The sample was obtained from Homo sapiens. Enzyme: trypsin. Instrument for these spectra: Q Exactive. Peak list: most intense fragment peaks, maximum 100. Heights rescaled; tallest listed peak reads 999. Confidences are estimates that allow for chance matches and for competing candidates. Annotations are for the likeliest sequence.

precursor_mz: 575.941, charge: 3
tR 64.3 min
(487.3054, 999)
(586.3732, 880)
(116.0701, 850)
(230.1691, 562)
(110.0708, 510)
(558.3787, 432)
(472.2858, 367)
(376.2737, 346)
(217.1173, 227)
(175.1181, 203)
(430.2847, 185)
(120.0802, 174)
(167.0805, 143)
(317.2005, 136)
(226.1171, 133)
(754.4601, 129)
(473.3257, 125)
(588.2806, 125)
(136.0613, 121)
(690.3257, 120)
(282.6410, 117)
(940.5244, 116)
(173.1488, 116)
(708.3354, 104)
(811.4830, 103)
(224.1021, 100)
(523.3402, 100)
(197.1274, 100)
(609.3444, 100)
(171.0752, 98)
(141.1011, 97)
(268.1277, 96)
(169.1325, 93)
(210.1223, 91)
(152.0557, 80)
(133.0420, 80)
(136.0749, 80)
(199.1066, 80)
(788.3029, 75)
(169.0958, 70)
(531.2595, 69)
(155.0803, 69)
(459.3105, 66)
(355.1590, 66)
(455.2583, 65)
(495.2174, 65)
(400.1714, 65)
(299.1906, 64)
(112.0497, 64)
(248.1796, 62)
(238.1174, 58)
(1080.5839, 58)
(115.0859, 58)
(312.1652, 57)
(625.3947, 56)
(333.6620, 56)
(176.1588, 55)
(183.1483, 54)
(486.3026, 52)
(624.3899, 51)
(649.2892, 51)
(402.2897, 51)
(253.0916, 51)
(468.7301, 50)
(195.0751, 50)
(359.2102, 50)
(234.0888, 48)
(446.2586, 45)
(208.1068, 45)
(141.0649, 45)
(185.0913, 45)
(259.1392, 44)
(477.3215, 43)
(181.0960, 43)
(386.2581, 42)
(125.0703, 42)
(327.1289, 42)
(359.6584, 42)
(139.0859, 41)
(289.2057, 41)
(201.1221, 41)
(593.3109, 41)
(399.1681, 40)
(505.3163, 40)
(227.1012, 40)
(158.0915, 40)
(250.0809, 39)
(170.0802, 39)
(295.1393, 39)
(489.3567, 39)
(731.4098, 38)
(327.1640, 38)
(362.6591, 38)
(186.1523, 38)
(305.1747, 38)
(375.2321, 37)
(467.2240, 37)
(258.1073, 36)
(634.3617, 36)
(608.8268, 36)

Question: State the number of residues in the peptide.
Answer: Residue count: 12.

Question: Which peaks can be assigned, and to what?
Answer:
175.1181 → y1
375.2321 → y3
472.2858 → y4
609.3444 → y5
305.1747 → y5^2+
317.2005 → b1
593.3109 → b3
708.3354 → b4
158.0915 → y1-NH3
259.1392 → y2-NH3
455.2583 → y4-NH3
446.2586 → b2-H2O
690.3257 → b4-H2O
289.2057 → a1
110.0708 → immonium H
120.0802 → immonium F
230.1691 → tag ion

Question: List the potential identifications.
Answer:
#1 [TMT6plex]-SFEDLT[Phospho]DHPVTR | 0.98

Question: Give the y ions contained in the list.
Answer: y1, y3, y4 and y5.

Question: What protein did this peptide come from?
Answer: Disintegrin and metalloproteinase domain-containing protein 17 (ADAM17, P78536), residues 791 to 802.

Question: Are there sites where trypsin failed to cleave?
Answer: No missed cleavages.